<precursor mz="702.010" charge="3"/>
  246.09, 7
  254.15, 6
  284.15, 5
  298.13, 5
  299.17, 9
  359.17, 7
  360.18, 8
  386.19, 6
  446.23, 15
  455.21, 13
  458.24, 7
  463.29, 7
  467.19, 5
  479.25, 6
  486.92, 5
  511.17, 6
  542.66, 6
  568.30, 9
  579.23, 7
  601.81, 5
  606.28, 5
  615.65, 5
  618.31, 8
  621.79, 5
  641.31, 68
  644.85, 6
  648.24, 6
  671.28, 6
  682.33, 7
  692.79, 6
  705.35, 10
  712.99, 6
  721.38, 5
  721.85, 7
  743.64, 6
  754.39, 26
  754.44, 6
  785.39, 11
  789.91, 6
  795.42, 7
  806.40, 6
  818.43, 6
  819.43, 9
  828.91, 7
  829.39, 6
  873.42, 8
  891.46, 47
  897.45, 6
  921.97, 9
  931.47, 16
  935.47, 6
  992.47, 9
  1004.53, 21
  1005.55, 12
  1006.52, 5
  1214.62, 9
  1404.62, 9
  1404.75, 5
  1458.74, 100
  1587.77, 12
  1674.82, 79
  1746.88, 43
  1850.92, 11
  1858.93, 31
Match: MNLASEPQ[+0.9840]EVLHIGSAHNR
Certainty: probable
Other contenders: none in contention
Chemical formula: C88H142N28O30S; Cleavages seen: 9 of 18; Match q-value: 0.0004; From protein: PDZ and LIM domain protein 1 (Pdlim1, O70400); Location: 104-122; Species: Mus musculus
Matched peaks: b2 = 246.09; b3 = 359.17; y8++ = 446.23; int PQ[+0.9840]EV = 455.21; int EVLH = 479.25; int PQ[+0.9840]EVL = 568.30; y6 = 641.31; int PQ[+0.9840]EVLH = 705.35; y7 = 754.39; y14-H2O++ = 785.39; y15-H2O++ = 828.91; y15-NH3++ = 829.39; y16++ = 873.42; y8 = 891.46; y9 = 1004.53; y11-H2O = 1214.62; y13 = 1458.74; y14 = 1587.77; y15 = 1674.82; y17 = 1858.93

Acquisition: Organism: Mus musculus. Sample details: material: sperm from caudal epididymis; time: 8 weeks old; multiplexed genotypes: Tmem232 knockout and wild type. Digestion was done with trypsin. Note that the instrument was timsTOF Pro. The peak lists were processed by MaxQuant, which moves fragments of known charge to their 1+ m/z.